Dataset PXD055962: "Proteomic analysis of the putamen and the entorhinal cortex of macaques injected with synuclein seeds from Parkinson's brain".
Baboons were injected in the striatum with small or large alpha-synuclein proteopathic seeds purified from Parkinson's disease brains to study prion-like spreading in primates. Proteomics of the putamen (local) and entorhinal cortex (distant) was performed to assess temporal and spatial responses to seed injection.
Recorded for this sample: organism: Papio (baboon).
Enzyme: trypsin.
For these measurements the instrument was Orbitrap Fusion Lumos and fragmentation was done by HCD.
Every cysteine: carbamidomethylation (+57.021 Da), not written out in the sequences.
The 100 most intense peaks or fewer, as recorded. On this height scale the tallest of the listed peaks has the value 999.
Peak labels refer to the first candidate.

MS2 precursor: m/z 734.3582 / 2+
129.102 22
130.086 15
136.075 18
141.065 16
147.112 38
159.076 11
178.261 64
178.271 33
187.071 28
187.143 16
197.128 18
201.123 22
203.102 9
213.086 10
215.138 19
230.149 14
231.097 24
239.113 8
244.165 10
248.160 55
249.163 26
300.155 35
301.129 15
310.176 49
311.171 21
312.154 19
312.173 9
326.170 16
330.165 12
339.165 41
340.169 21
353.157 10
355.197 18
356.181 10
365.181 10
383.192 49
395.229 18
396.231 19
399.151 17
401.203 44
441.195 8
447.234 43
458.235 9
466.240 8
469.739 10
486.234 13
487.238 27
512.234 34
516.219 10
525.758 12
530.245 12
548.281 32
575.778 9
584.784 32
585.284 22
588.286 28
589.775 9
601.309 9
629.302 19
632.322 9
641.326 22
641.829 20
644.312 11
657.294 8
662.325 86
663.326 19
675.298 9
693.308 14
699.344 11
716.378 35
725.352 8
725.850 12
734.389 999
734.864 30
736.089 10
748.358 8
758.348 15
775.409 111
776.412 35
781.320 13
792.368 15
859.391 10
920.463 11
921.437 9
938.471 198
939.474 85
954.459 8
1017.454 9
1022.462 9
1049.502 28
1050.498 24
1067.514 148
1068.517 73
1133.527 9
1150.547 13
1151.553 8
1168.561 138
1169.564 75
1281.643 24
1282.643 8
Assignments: 147.112 (y1) | 310.176 (y2) | 447.234 (y3) | 548.281 (y4) | 662.325 (y5) | 775.409 (y6) | 938.471 (y7) | 469.739 (y7^2) | 1067.514 (y8) | 1168.561 (y9) | 584.784 (y9^2) | 1281.643 (y10) | 641.326 (y10^2) | 187.071 (b2) | 300.155 (b3) | 401.203 (b4) | 530.245 (b5) | 693.308 (b6) | 129.102 (y1-18) | 130.086 (y1-17) | 644.312 (y5-18) | 920.463 (y7-18) | 921.437 (y7-17) | 1049.502 (y8-18) | 1150.547 (y9-18) | 575.778 (y9-18^2) | 632.322 (y10-18^2) | 383.192 (b4-18) | 512.234 (b5-18) | 675.298 (b6-18) | 159.076 (a2) | 725.352 (precursor-18^2) | 725.850 (precursor-17^2) | 187.143 (int LT-28) | 197.128 (int LT-18) | 203.102 (int TE-28) | 213.086 (int TE-18) | 215.138 (int LT) | 231.097 (int TE) | 239.113 (int TH) | 301.129 (int HY) | 312.154 (int DLT-18) | 330.165 (int DLT) | 353.157 (int NTH) | 466.240 (int LNTH) | 516.219 (int NTHY) | 136.075 (Imm-Y) | 585.284 (y9^2 13C) | 641.829 (y10^2 13C) | 663.326 (y5 13C) | 776.412 (y6 13C) | 939.474 (y7 13C) | 1050.498 (y8-18 13C) | 1068.517 (y8 13C) | 1151.553 (y9-18 13C) | 1169.564 (y9 13C) | 1282.643 (y10 13C)
Rank 1: ADLTEYLNTHYK
Reliability: near certain
Competing matches: nothing close
Modifications: none
Formula: C66H98N16O22
Theoretical neutral mass: 1466.7042 Da
Error: -1.6 ppm
Explained intensity: 52%
Protein: Cytochrome b-c1 complex subunit 1, mitochondrial (UQCRC1, A0A2I3NGA8)
Location: 214-225
Neutral mass: 1466.702 Da
Stretches of unproven order: A1-D2